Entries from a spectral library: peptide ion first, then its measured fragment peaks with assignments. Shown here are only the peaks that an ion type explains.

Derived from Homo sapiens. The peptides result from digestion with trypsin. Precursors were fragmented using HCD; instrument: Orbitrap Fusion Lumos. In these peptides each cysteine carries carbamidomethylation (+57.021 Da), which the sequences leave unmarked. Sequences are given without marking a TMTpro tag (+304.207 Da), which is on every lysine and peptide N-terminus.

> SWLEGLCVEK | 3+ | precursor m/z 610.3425
159.091=1123 W immonium
281.679=537 y2-H2O^2
305.214=1707 intact tag
392.246=627 b1
451.320=10000 y1
562.352=1967 y2-H2O
578.326=2143 b2
580.362=9018 y2
679.431=2621 y3
691.410=2388 b3
820.452=2023 b4
839.461=1992 y4
877.474=5771 b5
962.562=497 a6
990.556=1529 b6
1150.590=487 b7
Confidence in the match: 99%

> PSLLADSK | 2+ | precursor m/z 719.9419
305.214=3649 intact tag
374.273=290 a1
451.320=2835 y1
461.304=935 a2
471.289=383 b2-H2O
489.299=3400 b2
538.352=9841 y2
574.388=2028 a3
584.373=1597 b3-H2O
602.383=6451 b3
653.379=4402 y3
687.473=706 a4
710.937=1456 precursor-H2O^2
715.467=7719 b4
724.416=7298 y4
758.506=288 a5
786.504=4160 b5
837.499=5404 y5
901.530=10000 b6
950.583=2056 y6
988.561=2141 b7
1037.614=1070 y7
Confidence in the match: 99%

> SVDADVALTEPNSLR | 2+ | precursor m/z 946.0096
175.119=2276 y1
305.214=2778 intact tag
392.246=2808 b1
491.315=1630 b2
569.303=1624 y5-NH3
586.330=8999 y5
606.342=5665 b3
792.406=5696 b5
816.420=1444 y7
891.474=2395 b6
929.504=1355 y8
937.004=2452 precursor-H2O^2
962.512=3353 b7
1000.542=2447 y9
1075.595=2168 b8
1099.610=9877 y10
1214.637=1381 y11
1285.675=10000 y12
1305.687=2646 b10
1400.701=3071 y13
1499.769=2233 y14
Confidence in the match: 99%

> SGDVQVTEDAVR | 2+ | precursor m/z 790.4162
158.093=437 y1-NH3
175.119=4079 y1
257.161=581 y2-NH3
274.187=408 y2
305.215=656 intact tag
328.198=330 y3-NH3
345.225=10000 y3
346.125=699 internal TED
364.253=228 a1
392.247=1334 b1
417.162=339 internal TEDA
442.241=209 y4-H2O
443.225=465 y4-NH3
445.194=294 internal VTED
449.269=306 b2
460.252=2756 y4
564.296=4825 b3
589.294=485 y5
635.370=193 a4
663.364=1915 b4
673.316=160 y6-NH3
690.342=1069 y6
781.411=1783 precursor-H2O^2
862.496=378 a6
890.491=2725 b6
900.443=279 y8-NH3
917.469=1223 y8
973.526=275 b7-H2O
991.538=716 b7
1016.536=9161 y9
1102.570=216 b8-H2O
1113.552=307 y10-H2O
1114.539=412 y10-NH3
1120.580=843 b8
1131.563=602 y10
1188.584=2129 y11
1217.594=203 b9-H2O
1235.608=3629 b9
1306.644=1273 b10
Confidence in the match: 99%